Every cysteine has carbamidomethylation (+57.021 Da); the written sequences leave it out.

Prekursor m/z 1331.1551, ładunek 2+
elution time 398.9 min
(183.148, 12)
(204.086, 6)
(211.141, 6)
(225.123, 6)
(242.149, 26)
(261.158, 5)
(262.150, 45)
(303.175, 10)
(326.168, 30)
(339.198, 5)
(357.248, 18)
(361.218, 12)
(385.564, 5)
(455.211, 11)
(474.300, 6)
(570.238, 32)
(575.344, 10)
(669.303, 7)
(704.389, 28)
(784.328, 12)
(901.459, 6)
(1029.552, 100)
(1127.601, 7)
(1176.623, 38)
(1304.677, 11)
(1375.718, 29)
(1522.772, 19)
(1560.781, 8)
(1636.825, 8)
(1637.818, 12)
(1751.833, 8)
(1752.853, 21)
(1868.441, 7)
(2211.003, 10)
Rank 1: LQPIDEDVDNFAQFPLDETLVSR (confidence 99%)
Molecular formula: C118H181N29O41; Bonds covered: 14 of 22; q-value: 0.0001; Protein match: RNA helicase (TRIADDRAFT_55837, B3RW01); Stretches of unproven order: L1-Q2, I4-V8, P15-D17, S22-R23
Interpreted peaks: int(PI-CO) at 183.148; int(PI) at 211.141; b2-NH3 at 225.123; b2 at 242.149; y2 at 262.150; int(PID) at 326.168; b3 at 339.198; y3 at 361.218; int(PIDE) at 455.211; y4 at 474.300; int(PIDED) at 570.238; y5 at 575.344; int(PIDEDV) at 669.303; y6 at 704.389; y9 at 1029.552; y10 at 1176.623; y11 at 1304.677; y12 at 1375.718; y13 at 1522.772; y14 at 1636.825; y14 M+1 at 1637.818; y15 at 1751.833

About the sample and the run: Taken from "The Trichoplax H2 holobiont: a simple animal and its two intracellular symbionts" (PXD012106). Species sampled: Trichoplax sp. H2. The protease used was trypsin. The instrument was Q Exactive, and the fragmentation method was HCD.